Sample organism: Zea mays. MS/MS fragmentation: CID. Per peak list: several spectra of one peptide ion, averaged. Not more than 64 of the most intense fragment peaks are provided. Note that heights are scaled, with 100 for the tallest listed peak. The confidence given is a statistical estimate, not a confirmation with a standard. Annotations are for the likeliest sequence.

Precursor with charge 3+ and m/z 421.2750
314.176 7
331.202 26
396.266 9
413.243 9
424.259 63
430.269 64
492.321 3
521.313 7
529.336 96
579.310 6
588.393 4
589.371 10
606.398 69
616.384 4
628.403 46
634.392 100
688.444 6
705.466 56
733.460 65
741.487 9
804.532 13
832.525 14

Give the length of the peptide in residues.
Its length is 12 residues.

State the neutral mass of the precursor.
1260.803 Da; that is (m/z − 1.00728) times 3.

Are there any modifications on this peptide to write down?
No modification to report.

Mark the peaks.
331.202 [y3 +GVR], 430.269 [y4 +V], 529.336 [y5 +V], 628.403 [y6 +V], 741.487 [y7 +L], 424.259 [b4], 521.313 [b5 +P], 634.392 [b6 +L], 733.460 [b7 +V], 832.525 [b8 +V], 314.176 [y3-NH3], 413.243 [y4-NH3], 616.384 [b6-H2O], 396.266 [a4], 606.398 [a6], 705.466 [a7], 804.532 [a8]

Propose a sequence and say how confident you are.
RPIGPLVVVGVR
Confidence: 99%
Next best: -

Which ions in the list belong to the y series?
y3, y4, y5, y6 and y7.

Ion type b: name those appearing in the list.
b4, b5, b6, b7 and b8.

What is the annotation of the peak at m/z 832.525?
You are looking at b8 at m/z 832.525, which corresponds to the first 8 residues (RPIGPLVV), charge 1+.